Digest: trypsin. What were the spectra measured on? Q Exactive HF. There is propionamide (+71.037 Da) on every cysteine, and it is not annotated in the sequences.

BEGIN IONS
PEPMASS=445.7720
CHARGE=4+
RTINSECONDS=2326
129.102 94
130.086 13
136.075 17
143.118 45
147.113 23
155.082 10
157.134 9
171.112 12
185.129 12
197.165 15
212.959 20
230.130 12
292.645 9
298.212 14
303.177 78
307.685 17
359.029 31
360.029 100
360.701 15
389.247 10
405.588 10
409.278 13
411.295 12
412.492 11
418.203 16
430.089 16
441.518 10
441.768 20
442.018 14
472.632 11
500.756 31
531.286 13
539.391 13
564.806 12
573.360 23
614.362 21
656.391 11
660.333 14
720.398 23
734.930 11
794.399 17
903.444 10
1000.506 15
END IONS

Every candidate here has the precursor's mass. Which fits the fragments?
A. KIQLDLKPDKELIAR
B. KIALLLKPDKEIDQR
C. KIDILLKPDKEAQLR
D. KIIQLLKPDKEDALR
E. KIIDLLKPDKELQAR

Pick B, KIALLLKPDKEIDQR.

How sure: 0.99
Assigned peaks: 298.21 -> int. IAL, 303.18 -> y2, 409.28 -> b4-NH3, 411.30 -> int. IALL, 418.20 -> y3, 441.52 -> precursor-NH3++++, 441.77 -> precursor-NH3++++ 13C, 442.02 -> precursor-NH3++++ 13C2, 500.76 -> y8++, 531.29 -> y4, 539.39 -> b5, 564.81 -> y9++, 660.33 -> y5, 903.44 -> y7, 1000.51 -> y8